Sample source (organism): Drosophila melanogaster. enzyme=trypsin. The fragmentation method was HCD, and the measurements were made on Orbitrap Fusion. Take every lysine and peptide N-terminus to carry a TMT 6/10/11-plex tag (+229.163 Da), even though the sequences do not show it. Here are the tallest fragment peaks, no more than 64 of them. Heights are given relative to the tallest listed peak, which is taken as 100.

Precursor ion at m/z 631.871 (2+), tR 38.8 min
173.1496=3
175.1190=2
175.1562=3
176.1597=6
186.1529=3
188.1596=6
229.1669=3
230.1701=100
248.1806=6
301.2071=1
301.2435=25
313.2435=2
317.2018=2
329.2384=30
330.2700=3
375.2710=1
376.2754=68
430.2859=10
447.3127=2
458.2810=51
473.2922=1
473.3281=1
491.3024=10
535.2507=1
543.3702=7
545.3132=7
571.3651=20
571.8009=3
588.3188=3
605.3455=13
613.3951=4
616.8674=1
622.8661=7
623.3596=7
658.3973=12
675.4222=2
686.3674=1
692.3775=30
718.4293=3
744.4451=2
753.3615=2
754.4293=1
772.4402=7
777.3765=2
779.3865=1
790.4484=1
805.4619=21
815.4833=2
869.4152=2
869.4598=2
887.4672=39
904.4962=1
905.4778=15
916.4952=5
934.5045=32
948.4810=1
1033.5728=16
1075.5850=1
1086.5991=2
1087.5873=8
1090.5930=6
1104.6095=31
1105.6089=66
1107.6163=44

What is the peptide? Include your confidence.
VTDINDK
Match probability: 99%

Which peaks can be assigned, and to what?
230.1701  intact tag
376.2754  y(1)
887.4672  b(6)
934.5045  y(6)
329.2384  b(1)
301.2435  a(1)
605.3455  y(3)
658.3973  b(4)
430.2859  b(2)
491.3024  y(2)
545.3132  b(3)
622.8661  prec-H2O^2+
772.4402  b(5)
623.3596  prec-NH3^2+
916.4952  y(6)-H2O
718.4293  y(4)
588.3188  y(3)-NH3
744.4451  a(5)
869.4598  b(6)-H2O
754.4293  b(5)-H2O
473.2922  y(2)-H2O

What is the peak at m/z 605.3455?
m/z 605.3455 is y(3): the last 3 residues (NDK), charge 1+.

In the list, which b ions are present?
b1, b2, b3, b4, b5 and b6.